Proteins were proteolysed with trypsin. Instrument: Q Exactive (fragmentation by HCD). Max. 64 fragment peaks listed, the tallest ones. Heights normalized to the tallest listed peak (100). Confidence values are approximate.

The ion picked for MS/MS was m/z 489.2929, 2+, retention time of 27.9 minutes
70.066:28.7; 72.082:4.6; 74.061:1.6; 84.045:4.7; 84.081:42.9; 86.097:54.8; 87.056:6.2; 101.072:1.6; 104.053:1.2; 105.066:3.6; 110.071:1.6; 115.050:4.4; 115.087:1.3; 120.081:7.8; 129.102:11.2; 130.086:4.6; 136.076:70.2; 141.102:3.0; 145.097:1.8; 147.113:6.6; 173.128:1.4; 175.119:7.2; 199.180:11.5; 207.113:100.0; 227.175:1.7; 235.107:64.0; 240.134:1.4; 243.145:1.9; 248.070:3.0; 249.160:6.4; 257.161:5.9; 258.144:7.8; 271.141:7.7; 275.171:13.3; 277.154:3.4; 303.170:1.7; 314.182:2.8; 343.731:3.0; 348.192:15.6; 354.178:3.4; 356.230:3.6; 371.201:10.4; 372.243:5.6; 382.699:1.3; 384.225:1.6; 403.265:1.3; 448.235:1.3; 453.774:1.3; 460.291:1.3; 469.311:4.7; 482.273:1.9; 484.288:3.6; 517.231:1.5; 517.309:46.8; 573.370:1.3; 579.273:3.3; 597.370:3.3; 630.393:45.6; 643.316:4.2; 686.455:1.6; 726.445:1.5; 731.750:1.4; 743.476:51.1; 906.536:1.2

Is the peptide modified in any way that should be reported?
Yes, report a diglycine remnant of ubiquitin on K5.

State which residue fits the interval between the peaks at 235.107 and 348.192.
The gap comes to 113.085. The residue that fits is leucine or isoleucine (L/I), residue mass 113.084.

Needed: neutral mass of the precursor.
The calculation (m/z − 1.00728) × 2 returns 976.571 Da.

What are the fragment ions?
- a2, 207.11
- immonium Y, 136.08
- b2, 235.11
- immonium L/I, 86.10
- y5, 743.48
- y3, 517.31
- y4, 630.39
- immonium K-NH3, 84.08
- b3, 348.19
- y2, 275.17
- int(LI-CO), 199.18
- y1-H2O, 129.10
- int(K[GG]Q), 371.20
- y2-NH3, 258.14
- y1, 147.11
- int(YL-CO), 249.16
- y2-H2O, 257.16
- y5^2, 372.24
- immonium Q-NH3, 84.05
- int(LIK[GG]), 469.31
- y1-NH3, 130.09
- int(IK[GG]), 356.23
- int(IK[GG]Q), 484.29
- int(YL), 277.15
- int(LIK[GG]Q), 597.37
- int(LI), 227.18
- immonium Q, 101.07
- y5-NH3, 726.45
- y6^2, 453.77
- y6, 906.54

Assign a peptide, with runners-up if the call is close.
1) AYLIK[GG]QK (0.99)

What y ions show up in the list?
y1, y2, y3, y4, y5 and y6.